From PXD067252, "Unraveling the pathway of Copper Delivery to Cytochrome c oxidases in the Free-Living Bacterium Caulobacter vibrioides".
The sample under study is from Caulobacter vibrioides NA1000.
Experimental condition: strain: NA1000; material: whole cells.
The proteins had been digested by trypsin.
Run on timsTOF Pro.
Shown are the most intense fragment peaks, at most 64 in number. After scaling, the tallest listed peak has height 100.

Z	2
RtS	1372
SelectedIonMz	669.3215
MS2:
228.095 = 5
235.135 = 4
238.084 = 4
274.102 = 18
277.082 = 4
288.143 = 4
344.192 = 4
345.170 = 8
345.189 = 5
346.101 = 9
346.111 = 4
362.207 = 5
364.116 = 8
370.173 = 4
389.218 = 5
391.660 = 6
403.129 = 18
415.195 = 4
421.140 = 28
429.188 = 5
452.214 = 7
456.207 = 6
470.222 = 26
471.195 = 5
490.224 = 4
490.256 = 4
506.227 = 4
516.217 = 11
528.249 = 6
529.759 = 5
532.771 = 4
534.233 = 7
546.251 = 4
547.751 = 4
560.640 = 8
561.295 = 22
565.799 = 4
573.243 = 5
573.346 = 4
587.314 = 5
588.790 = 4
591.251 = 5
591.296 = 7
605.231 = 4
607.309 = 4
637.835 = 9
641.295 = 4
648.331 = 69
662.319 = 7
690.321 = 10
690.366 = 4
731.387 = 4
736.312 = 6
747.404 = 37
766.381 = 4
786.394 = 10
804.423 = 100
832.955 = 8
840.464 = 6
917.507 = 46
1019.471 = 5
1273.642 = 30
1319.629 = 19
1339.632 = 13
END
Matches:
1. GSEM(ox)IGVSAQQSK 99%
Theoretical neutral mass: 1336.6293 Da
Mass error: -0.6 ppm
Intensity explained: 64%
Bond coverage: 8 of 12
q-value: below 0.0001
Protein: Branched-chain-amino-acid aminotransferase (ilvE, A0A0H3CB77)
Protein positions: 104-116
Protein's organism: Caulobacter vibrioides
Order not fixed by the main ion series: G1-E3, Q11-K13
Peak labels:
m/z 362.207: y3
m/z 490.256: y4
m/z 561.295: y5
m/z 648.331: y6
m/z 747.404: y7
m/z 804.423: y8
m/z 917.507: y9
m/z 532.771: y10 2+
m/z 274.102: b3
m/z 421.140: b4
m/z 534.233: b5
m/z 591.251: b6
m/z 690.321: b7
m/z 344.192: y3-H2O
m/z 345.170: y3-NH3
m/z 588.790: y11-NH3 2+
m/z 403.129: b4-H2O
m/z 470.222: b5-CH4SO
m/z 516.217: b5-H2O
m/z 573.243: b6-H2O
m/z 506.227: a5
m/z 662.319: a7
m/z 364.116: internal-SEM(ox)
m/z 415.195: internal-SAQQ